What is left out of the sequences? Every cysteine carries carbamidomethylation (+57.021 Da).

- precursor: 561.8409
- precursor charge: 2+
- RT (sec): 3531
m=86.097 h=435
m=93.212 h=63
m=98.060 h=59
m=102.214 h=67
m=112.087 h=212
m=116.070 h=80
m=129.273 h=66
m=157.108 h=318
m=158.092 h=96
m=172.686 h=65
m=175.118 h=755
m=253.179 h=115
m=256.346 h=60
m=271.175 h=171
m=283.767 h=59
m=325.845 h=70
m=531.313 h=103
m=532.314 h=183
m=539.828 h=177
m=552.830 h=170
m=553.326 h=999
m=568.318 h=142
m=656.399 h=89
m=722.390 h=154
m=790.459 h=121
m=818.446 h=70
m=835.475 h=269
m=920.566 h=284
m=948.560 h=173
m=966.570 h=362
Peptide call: RPNVTPGLIR
Conf.: secure, 99%
Modifications: none
Chemical formula: C49H87N17O13
Error: +0.3 ppm
Intensity explained: 77%
Bonds covered: 5 of 9
Assignments: 86.10 = Imm-L/I; 112.09 = Imm-R-NH3; 157.11 = y_1-H2O; 158.09 = y_1-NH3; 175.12 = y_1; 271.18 = y_2-NH3; 552.83 = precursor-H2O²⁺; 553.33 = precursor-NH3²⁺; 568.32 = b_5; 722.39 = b_7; 818.45 = b_8-NH3; 835.48 = b_8; 920.57 = a_9; 948.56 = b_9; 966.57 = y_9

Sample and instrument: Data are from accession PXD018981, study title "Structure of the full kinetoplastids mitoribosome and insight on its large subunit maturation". The study's record names Leishmania tarentolae and Trypanosoma cruzi cruzi. The peptides result from digestion with trypsin. Tandem mass spectra were obtained on Q Exactive.